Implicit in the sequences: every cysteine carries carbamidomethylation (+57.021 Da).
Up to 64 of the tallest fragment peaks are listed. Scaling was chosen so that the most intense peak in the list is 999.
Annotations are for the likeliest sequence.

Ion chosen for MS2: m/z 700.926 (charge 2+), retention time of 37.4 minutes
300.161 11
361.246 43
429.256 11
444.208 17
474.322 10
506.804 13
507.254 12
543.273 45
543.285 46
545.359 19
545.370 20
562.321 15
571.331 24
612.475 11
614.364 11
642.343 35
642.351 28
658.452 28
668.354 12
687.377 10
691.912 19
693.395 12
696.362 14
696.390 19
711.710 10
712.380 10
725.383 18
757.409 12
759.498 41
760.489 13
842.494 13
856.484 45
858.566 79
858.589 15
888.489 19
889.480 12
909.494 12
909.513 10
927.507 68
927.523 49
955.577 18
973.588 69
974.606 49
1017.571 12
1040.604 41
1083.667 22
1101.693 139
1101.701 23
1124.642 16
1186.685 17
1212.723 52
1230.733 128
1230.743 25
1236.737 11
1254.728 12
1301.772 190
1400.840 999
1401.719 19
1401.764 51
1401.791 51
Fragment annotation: {"y3": 361.246, "y4": 474.322, "y5": 545.370, "y6": 658.452, "y7": 759.498, "y8": 858.566, "y9": 973.588, "y10": 1101.693, "y11": 1230.733, "y12": 1301.772, "b3": 300.161, "b5": 543.273, "b6": 642.343, "b8": 856.484, "b9": 927.507, "b10": 1040.604, "b11++": 571.331, "b12": 1254.728, "y9-H2O": 955.577, "y10-H2O": 1083.667, "y11-H2O": 1212.723, "b7-H2O": 725.383, "b9-H2O": 909.513, "b11-NH3": 1124.642, "b11-H2O++": 562.321, "b12-H2O": 1236.737, "precursor-H2O++": 691.912, "precursor": 1400.840, "AEKD internal": 444.208}
Possible sequences:
* VAEKDVTLAITLK, secure
Mods: none
Elemental formula: C63H113N15O20
Theoretical neutral mass: 1399.8286 Da
Matched intensity: 78%
Backbone bonds with an ion: 12 of 12
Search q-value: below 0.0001
Source protein: N-acetylmuramoyl-L-alanine amidase (D1631_01595, A0A3M7TBX5)
Protein positions: 52-64
Protein's organism: Chryseobacterium nematophagum
Neutral mass: 1399.837 Da

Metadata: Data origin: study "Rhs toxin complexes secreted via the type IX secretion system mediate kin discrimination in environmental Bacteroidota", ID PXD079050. The origin of the sample is Chryseobacterium nematophagum. Experimental condition: material: culture supernatant (secreted proteins); time: overnight culture; extract: TCA precipitation. For digestion, trypsin was used. The spectra were recorded on timsTOF HT.